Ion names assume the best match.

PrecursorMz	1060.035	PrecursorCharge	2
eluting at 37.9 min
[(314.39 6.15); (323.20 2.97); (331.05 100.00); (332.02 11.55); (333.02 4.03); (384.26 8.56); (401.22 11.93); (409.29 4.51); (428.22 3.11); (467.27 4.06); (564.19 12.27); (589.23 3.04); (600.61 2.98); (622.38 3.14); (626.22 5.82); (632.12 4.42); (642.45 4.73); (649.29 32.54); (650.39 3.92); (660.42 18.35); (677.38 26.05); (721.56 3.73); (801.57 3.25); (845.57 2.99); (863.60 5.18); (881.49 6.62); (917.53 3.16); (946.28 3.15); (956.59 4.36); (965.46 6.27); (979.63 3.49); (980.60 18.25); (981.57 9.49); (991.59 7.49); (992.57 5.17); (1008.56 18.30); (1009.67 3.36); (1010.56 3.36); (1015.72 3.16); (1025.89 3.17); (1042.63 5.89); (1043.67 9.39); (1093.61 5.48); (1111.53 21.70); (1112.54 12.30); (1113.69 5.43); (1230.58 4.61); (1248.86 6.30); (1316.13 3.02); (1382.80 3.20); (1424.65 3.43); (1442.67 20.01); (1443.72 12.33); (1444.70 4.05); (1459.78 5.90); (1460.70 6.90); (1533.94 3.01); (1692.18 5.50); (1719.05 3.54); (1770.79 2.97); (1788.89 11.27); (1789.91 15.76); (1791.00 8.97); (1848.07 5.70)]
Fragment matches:
331.05: y3 +VGR
917.53: y8
1111.53: y10 +PP
1248.86: y11 +H
1719.05: y15
1848.07: y16 +E
401.22: b3 +RDE
564.19: b4 +Y
677.38: b5 +L
1008.56: b8 +PPH
1459.78: b12
1788.89: b15 +TLD
428.22: y4-H2O
642.45: y6-H2O
1093.61: y10-H2O
1230.58: y11-H2O
1424.65: y13-H2O
384.26: b3-NH3
991.59: b8-NH3
1770.79: b15-H2O
649.29: a5
980.60: a8
660.42: y6 or b5-NH3
1442.67: y13 or b12-NH3
992.57: b8-NH3 isotope
1009.67: b8 isotope
1112.54: y10 isotope
Ranked matches: {"RDEYLPPHPPQETLDVGR": "99%"}
Monoisotopic mass: 2118.0494 Da
Explained intensity: 66%
Cleavages seen: 9 of 17
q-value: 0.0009
From protein: Ciliary microtubule inner protein 2A (Cimip2a, Q9D4K5)
Position in protein: 183-200
Species: Mus musculus

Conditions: Derived from Mus musculus. The peptides come from proteins digested with trypsin. Which instrument and fragmentation? LTQ Orbitrap Elite and CID. Expect fragment mass errors of up to 0.5 m/z.